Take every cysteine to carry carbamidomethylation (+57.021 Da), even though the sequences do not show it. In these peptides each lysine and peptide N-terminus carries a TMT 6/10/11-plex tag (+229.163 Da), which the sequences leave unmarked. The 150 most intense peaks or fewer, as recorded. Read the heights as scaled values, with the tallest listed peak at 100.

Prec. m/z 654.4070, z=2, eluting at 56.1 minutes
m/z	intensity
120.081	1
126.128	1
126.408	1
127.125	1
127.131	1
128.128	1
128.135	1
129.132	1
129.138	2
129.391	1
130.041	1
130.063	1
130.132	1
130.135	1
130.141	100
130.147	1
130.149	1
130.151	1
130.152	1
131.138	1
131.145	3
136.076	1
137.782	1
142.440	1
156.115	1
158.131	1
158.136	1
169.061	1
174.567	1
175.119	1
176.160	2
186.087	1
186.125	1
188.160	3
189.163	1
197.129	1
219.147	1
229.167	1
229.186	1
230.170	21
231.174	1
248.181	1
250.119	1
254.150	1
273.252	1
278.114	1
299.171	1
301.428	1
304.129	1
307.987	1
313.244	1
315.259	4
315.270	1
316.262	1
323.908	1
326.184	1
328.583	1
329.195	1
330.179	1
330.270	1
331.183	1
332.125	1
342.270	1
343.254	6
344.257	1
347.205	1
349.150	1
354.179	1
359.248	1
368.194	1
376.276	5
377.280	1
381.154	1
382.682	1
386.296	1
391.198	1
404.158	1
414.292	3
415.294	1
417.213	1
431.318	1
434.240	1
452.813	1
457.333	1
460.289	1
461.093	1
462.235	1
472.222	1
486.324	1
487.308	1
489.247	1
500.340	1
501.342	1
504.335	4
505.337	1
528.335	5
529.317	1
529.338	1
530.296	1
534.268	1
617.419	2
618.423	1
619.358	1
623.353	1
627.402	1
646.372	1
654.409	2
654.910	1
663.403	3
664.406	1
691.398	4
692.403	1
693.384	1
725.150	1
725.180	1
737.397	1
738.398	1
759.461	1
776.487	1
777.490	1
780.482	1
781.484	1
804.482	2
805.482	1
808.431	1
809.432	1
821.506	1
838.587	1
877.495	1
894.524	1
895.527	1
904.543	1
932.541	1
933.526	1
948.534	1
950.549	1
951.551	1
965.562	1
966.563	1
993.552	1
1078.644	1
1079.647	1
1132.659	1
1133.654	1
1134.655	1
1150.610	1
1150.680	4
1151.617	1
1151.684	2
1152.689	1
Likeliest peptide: LANYLQK, probability 0.99
Calculated monoisotopic mass: 1306.8015 Da; Mass error: -1.5 ppm; Cleavages seen: 6 of 6; Residues whose order the peaks leave open: none
What each peak is:
- 376.276: y1
- 504.335: y2
- 617.419: y3
- 780.482: y4
- 894.524: y5
- 965.562: y6
- 343.254: b1
- 414.292: b2
- 528.335: b3
- 691.398: b4
- 804.482: b5
- 932.541: b6
- 359.248: y1-17
- 486.324: y2-18
- 487.308: y2-17
- 877.495: y5-17
- 948.534: y6-17
- 315.259: a1
- 386.296: a2
- 500.340: a3
- 663.403: a4
- 776.487: a5
- 904.543: a6
- 654.409: p^2
- 186.087: int AN
- 250.119: int NY-28
- 278.114: int NY
- 349.150: int ANY
- 391.198: int NYL
- 462.235: int ANYL
- 136.076: immonium Y
- 230.170: whole tag
- 126.128: tag reporter
- 127.125: tag reporter
- 127.131: tag reporter
- 128.128: tag reporter
- 128.135: tag reporter
- 129.132: tag reporter
- 129.138: tag reporter
- 130.132: tag reporter
- 130.135: tag reporter
- 130.141: tag reporter
- 130.147: tag reporter
- 130.149: tag reporter
- 131.138: tag reporter
- 131.145: tag reporter
- 231.174: whole tag M+1
- 316.262: a1 M+1
- 344.257: b1 M+1
- 377.280: y1 M+1
- 415.294: b2 M+1
- 501.342: a3 M+1
- 505.337: y2 M+1
- 529.338: b3 M+1
- 618.423: y3 M+1
- 654.910: p^2 M+1
- 664.406: a4 M+1
- 692.403: b4 M+1
- 777.490: a5 M+1
- 781.484: y4 M+1
- 805.482: b5 M+1
- 895.527: y5 M+1
- 966.563: y6 M+1

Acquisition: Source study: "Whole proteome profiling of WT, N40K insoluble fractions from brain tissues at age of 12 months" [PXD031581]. Organism: Mus musculus. Sample conditions: run type: fraction series; material: hippocampus; time: 12 months of age; extract: RIPA-insoluble fraction (8 M urea, 2% SDS); tmt mix: wild type and N40K transgenic; fraction: 34. Proteolytic enzyme: trypsin. Mass spectrometer Q Exactive HF, fragmentation HCD.